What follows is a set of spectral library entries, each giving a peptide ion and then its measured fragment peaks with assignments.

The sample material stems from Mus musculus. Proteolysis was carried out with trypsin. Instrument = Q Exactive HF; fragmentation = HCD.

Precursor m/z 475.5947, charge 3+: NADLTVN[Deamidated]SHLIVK
120.081 43
129.102 100 y1-H2O
130.086 28 y1-NH3
136.075 7
141.066 20
147.112 38 y1
157.097 10
158.092 39 a2
165.102 5
169.061 10 b2-NH3
173.128 38
175.119 17
183.112 6
186.087 17 b2
187.144 6
197.128 6
199.107 6
201.123 51
215.138 8
225.098 5
227.102 8
229.118 19
232.140 4
240.134 4
242.076 4
246.181 18 y2
249.123 7
251.150 5
258.144 8
267.059 6
275.124 4
276.166 8
301.112 5 b3
310.140 6
312.157 8 internal DLT-H2O
330.165 5 internal DLT
333.177 9
338.180 6 internal SHL
340.123 9 internal N[Deamidated]SH
359.267 6 y3
361.184 5
374.117 5
406.238 7 y7^2+
446.262 5
453.208 19 internal N[Deamidated]SHL
472.349 5 y4
508.248 6
521.267 5
534.252 7
552.277 7
566.293 17
576.781 5
625.344 5
643.416 5
651.338 5
665.362 14
696.441 9 y6
766.361 16
811.464 35 y7
894.453 5
895.445 4
910.532 10 y8
1011.578 6 y9
1041.521 5
Posterior probability: 99%

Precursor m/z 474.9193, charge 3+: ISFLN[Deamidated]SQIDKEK
120.081 100 F immonium
129.066 3
129.102 25 y1-H2O
130.086 11 y1-NH3
136.075 10
144.081 5
147.112 12 y1
162.091 6
173.128 27 a2
175.119 11
183.113 4 b2-H2O
187.107 7
187.144 3
197.128 4
201.123 15 b2
207.112 95 internal SF-CO
216.097 7 internal SQ
221.858 3
226.118 4
229.117 5 internal LN[Deamidated]
233.164 32 internal FL-CO
235.107 44 internal SF
240.133 7
244.130 6 internal DK
244.165 3
258.145 11 y2-H2O
261.159 6 internal FL
276.157 10 y2
313.113 12 internal N[Deamidated]SQ-H2O
322.188 3
330.181 7 b3-H2O
331.124 10 internal N[Deamidated]SQ
348.191 4 b3
355.162 3
357.217 3
372.200 4 y6-NH3^2+
373.167 4
386.240 3 y3-H2O
404.249 20 y3
424.230 8 y7^2+
444.207 9 internal LN[Deamidated]SQ
481.742 14 y8^2+
486.256 4 internal IDKE
501.264 3 y4-H2O
519.277 23 y4
529.286 3
538.285 11 y9^2+
559.239 3
632.360 16 y5
672.319 4
701.339 4
735.375 5
743.388 7 y6-NH3
760.420 6 y6
798.349 4
816.370 11
847.449 22 y7
927.444 3
929.459 3
944.464 7 y8-H2O
945.455 10 y8-NH3
962.476 63 y8
1057.555 3 y9-H2O
1075.561 16 y9
Posterior probability: 99%

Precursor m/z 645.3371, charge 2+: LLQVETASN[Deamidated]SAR
120.081 9
129.102 54
130.086 19
131.118 6
136.075 18
141.102 6
147.112 32
158.092 8 y1-NH3
169.061 7
169.133 6
171.076 10
171.113 9
173.128 14
175.119 33 y1
182.045 22
182.128 11
183.113 21
187.071 6
197.129 8
199.071 8
199.107 6
199.180 54 a2
200.139 20 internal QV-CO
201.123 42 internal VE-CO
209.091 6
210.124 7
211.107 8 internal VE-H2O
226.119 11
227.175 28 b2
228.134 14 internal QV
229.116 8 internal VE
242.150 26 internal LQ
244.165 6
246.042 6
258.144 5
260.197 14
263.070 14
333.187 100 y3
343.234 29
347.228 7
355.233 39 b3
357.176 6 internal QVE
369.175 5
387.188 5
423.186 7
448.214 23 y4
514.744 5
523.248 22 y10-H2O^2+
535.245 34 y5
596.302 6
606.283 27 y6
707.330 55 y7
729.374 6
772.896 5
784.338 7
798.471 14
818.353 12
836.372 68 y8
871.371 11
935.441 60 y9
1029.560 9
1046.473 16 y10-NH3
1061.487 7
1063.499 24 y10
Posterior probability: 99%

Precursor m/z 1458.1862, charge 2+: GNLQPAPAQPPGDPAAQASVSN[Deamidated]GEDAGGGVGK
141.101 11 internal PA-CO
169.096 15 internal PA
172.071 35 b2
179.921 8
186.121 14 y2-H2O
204.085 9
223.612 13
223.633 14
240.134 12 internal APA
242.151 10 internal LQ
257.158 11 a3
285.155 42 b3
297.155 92 internal QPA
302.184 14
304.970 13
337.184 21 internal PAPA
340.161 12
354.212 14
358.365 9
367.160 48 internal PPGD
465.244 64 internal PAPAQ
474.262 37 y6
510.271 12 b5
545.300 37 y7
559.151 10
559.262 9
564.274 17 b6-NH3
581.302 18 b6
660.331 16 y8
663.312 17
706.383 9
709.357 15
734.338 16
749.392 18 b8
789.378 11 y9
831.401 19
846.397 85 y10
847.386 13
860.432 13 b9-NH3
877.439 41 b9
961.418 41 y11
977.522 12
1019.965 53 y23^2+
1048.453 45 y12
1096.501 11
1168.049 12 y26^2+
1193.536 53
1234.550 16 y14
1305.599 35 y15
1415.720 16
1416.703 11
1494.595 18
1672.748 99 y19
1770.095 15
2038.910 100 y23
Posterior probability: 98%

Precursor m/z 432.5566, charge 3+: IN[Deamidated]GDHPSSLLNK
120.081 9
129.102 44 y1-H2O
130.086 27 y1-NH3
136.075 9
140.070 2
141.065 5
145.097 4
147.112 64 y1
157.133 2
158.092 2
159.076 10
167.081 4
173.092 3
175.119 9
183.112 2
185.091 3
187.071 42
191.117 2
201.123 4 a2
203.102 5
204.134 6
209.092 2
215.139 1
223.108 1
226.118 4
228.170 10
231.095 2
233.094 2
234.144 2
235.116 1
240.134 2
244.127 2 y2-NH3
244.166 2 y4^2+
246.181 100
258.144 6 a3
260.195 2
261.155 4 y2
262.152 1
269.127 1
286.139 7 b3
319.161 3
345.176 2
353.218 3
357.213 5 y3-NH3
365.664 2
375.223 2
385.208 1 internal PSSL
397.145 3
397.207 2
414.235 4
425.141 3 internal N[Deamidated]GDH
425.214 4
428.251 3 internal SLLN
468.138 2
473.235 3
591.792 2 y11^2+
603.347 3
616.302 2
634.322 2
679.344 2
758.440 5 y7
791.329 2 b8-H2O
809.344 2 b8
922.424 2 b9
Posterior probability: 98%